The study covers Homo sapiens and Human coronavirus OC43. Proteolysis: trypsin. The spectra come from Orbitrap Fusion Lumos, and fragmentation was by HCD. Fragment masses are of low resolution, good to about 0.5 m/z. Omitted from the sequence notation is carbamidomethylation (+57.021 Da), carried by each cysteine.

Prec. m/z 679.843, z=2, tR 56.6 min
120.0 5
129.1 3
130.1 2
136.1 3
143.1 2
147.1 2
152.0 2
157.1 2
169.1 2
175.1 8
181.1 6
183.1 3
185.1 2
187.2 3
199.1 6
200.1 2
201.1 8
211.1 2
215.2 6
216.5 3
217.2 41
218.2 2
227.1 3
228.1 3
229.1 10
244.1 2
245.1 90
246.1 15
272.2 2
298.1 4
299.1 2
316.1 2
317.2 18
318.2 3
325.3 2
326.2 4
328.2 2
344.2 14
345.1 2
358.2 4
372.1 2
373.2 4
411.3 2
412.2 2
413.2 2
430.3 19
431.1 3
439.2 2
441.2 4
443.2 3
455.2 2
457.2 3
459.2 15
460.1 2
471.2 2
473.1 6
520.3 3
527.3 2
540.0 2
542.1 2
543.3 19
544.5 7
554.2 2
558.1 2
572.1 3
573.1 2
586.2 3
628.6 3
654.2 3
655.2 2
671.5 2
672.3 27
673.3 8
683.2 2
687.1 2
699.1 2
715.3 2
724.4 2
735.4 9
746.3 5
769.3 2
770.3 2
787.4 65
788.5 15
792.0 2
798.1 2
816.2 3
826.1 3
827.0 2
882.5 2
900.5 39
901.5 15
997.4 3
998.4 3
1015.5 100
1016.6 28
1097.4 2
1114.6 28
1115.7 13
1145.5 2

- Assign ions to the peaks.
  1015.5: y(9), 245.1: b(2), 787.4: y(7), 217.2: a(2), 900.5: y(8), 1114.6: y(10), 1016.6: y(9) isotope, 672.3: y(6), 543.3: y(5), 430.3: y(4), 317.2: y(3), 246.1: y(2), 459.2: b(4), 901.5: y(8) isotope, 788.5: y(7) isotope, 344.2: b(3), 1115.7: y(10) isotope, 229.1: y(2)-NH3, 175.1: y(1), 673.3: y(6) isotope, 441.2: b(4)-H2O, 326.2: b(3)-H2O, 997.4: y(9)-H2O, 227.1: b(2)-H2O, 998.4: y(9)-H2O isotope, 157.1: y(1)-H2O, 316.1: a(3), 413.2: y(4)-NH3, 460.1: b(4) isotope, 882.5: y(8)-H2O, 412.2: y(4)-H2O, 554.2: b(5)-H2O

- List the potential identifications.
  DEVDLDELLAAR
Match confidence: confident
Also possible: nothing close

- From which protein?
  DEP domain-containing protein 1B (DEPDC1B, Q8WUY9, Homo sapiens), residues 369 to 380.

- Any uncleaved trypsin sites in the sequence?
  No missed cleavages.

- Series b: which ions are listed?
  b2, b3 and b4.